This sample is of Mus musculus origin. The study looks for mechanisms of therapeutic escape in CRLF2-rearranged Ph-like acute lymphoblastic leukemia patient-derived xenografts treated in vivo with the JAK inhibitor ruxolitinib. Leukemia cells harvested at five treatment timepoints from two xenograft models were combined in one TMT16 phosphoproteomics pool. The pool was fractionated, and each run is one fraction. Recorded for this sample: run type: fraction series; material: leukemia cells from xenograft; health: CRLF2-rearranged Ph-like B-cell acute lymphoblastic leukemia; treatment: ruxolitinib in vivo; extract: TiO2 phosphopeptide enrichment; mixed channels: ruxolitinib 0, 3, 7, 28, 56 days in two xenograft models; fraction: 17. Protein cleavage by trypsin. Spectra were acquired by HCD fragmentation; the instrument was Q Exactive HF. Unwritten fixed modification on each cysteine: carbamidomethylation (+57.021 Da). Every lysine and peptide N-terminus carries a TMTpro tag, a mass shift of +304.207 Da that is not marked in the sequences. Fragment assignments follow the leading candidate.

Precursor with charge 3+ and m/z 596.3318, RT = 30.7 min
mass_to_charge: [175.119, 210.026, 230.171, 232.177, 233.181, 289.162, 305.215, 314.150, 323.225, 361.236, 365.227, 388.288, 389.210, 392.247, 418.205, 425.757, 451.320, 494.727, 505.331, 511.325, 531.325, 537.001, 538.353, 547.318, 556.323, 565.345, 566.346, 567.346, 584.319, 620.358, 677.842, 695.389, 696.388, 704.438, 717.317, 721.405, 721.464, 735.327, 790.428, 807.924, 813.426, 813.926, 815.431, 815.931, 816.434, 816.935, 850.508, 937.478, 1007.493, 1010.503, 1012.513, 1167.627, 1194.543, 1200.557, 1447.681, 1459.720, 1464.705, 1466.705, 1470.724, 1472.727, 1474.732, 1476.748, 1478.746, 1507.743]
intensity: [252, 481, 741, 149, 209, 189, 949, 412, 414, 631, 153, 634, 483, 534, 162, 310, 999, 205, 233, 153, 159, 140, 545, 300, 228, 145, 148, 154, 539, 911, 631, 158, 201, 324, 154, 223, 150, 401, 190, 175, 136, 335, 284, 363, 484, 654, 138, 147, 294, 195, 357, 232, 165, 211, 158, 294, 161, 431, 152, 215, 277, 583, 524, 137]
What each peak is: 451.320 -> y1; 305.215 -> whole tag; 620.358 -> b3; 361.236 -> y4++; 584.319 -> y8++; 392.247 -> b1; 704.438 -> y4-NH3; 425.757 -> y5++; 505.331 -> b2; 1167.627 -> y8; 721.405 -> b4; 790.428 -> b5-H2O; 721.464 -> y4; 937.478 -> b6; 850.508 -> y5
Putative IDs:
  SLDTSEEGGRK (99%)
Mods: only the fixed ones
Calculated mass: 1785.9718 Da
Precursor mass error: +1.0 ppm
Intensity explained: 31%
Bonds covered: 7 of 10
Protein: Non-SMC condensin I complex, subunit G (Ncapg, E9PWG6)
Residues the ladder does not order: S5-E6, G8-R10